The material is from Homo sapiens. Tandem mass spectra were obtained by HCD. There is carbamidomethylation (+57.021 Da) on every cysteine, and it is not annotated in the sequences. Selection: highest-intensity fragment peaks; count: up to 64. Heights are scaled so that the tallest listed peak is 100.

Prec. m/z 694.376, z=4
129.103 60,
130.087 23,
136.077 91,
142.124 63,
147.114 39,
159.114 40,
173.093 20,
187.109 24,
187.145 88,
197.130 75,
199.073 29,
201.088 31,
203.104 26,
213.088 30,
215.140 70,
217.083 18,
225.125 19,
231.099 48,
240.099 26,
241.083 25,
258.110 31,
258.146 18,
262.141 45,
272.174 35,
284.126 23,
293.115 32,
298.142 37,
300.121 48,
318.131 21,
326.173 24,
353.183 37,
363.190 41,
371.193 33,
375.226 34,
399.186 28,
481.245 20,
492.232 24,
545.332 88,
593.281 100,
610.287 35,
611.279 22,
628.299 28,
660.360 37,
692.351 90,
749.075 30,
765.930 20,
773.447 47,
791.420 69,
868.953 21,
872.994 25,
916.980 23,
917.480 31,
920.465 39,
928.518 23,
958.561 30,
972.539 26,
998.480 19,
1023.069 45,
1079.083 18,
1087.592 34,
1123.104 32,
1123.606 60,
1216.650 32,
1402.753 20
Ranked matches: {"ITESVAETAQTIKKSVEEGKIDGIID": 0.90}
Mods: none
Monoisotopic mass: 2773.4597 Da
Cleavages seen: 9 of 25
Source protein: Synapse-associated protein 1 (SYAP1, Q96A49)
Location: 72-97
Peak labels:
m/z 187.145: a2
m/z 197.130: b2-18
m/z 215.140: b2
m/z 258.146: internal-SVA
m/z 300.121: internal-TES-18
m/z 318.131: internal-TES
m/z 326.173: b3-18
m/z 749.075: y21^3+
m/z 765.930: y14^2+
m/z 773.447: y7
m/z 872.994: y16^2+
m/z 928.518: y17-17^2+
m/z 972.539: y18^2+
m/z 1023.069: y19^2+
m/z 1079.083: y20-17^2+
m/z 1087.592: y20^2+
m/z 1123.104: y21^2+
m/z 1123.606: y21^2+ M+1
m/z 1402.753: y13
Probably co-isolated: ELQQELQEYEVVTESEK, charge 3, m/z 694.34; its peaks: y1 147.114, y3 363.190, b3 371.193, y4 492.232, y5 593.281, b5 628.299, y6 692.351, y7 791.420, y8 920.465